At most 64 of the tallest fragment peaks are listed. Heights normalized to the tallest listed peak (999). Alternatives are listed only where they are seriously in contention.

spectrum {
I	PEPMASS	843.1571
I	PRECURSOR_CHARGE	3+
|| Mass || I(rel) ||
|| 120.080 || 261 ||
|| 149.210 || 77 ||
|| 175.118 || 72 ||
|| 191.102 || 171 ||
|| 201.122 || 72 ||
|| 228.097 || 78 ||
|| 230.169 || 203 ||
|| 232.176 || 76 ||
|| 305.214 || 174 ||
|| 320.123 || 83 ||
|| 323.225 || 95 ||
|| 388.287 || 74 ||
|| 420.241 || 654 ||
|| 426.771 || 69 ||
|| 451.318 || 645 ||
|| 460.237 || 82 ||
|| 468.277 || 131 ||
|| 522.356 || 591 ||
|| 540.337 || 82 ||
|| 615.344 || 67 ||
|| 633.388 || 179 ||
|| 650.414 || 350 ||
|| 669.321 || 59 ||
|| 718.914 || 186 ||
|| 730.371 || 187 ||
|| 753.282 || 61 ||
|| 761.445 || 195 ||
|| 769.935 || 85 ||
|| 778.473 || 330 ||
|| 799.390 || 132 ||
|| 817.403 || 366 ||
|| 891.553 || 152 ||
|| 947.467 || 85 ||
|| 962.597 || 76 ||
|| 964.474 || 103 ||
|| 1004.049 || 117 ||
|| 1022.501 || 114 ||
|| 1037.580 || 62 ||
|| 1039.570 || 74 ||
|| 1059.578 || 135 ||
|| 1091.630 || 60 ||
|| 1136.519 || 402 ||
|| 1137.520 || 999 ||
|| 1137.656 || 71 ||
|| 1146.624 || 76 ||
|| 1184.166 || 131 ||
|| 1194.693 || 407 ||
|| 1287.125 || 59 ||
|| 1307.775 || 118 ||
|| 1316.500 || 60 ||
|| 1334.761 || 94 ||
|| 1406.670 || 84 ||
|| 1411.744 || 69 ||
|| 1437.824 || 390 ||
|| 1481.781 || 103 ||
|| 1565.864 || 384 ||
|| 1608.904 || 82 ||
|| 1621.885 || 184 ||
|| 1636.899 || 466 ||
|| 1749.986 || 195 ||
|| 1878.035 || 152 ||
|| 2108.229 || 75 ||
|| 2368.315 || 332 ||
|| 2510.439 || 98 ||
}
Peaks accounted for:
451.318 → y1
522.356 → y2
650.414 → y3
778.473 → y4
891.553 → y5
962.597 → y6
1091.630 → y7
2108.229 → y13
420.241 → b1
426.771 → b2^2+
540.337 → b4^2+
1194.693 → b5
1307.775 → b6
718.914 → b7^2+
1565.864 → b8
1636.899 → b9
1749.986 → b10
1878.035 → b11
633.388 → y3-NH3
761.445 → y4-NH3
1608.904 → a9
305.214 → intact tag
Best hit: [TMTpro]-N[Deamidated]K[TMTpro]LNDLEEALQQAK[TMTpro] (confidence 99%)
Formula: C92[13C]21H190N22[15N]6O35; Precursor error: +0.8 ppm; Protein match: Keratin, type II cytoskeletal 2 epidermal (KRT2, P35908); Protein's organism: Homo sapiens; Neutral mass: 2526.449 Da

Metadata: Material from Mus musculus was analysed. Conditions of this sample: strain: C57BL/6J; genotype: wild type; mixed in run: ages 6, 15, 24 and 30 months. The peptides come from proteins digested with trypsin. The instrument in this experiment was Orbitrap Fusion Lumos.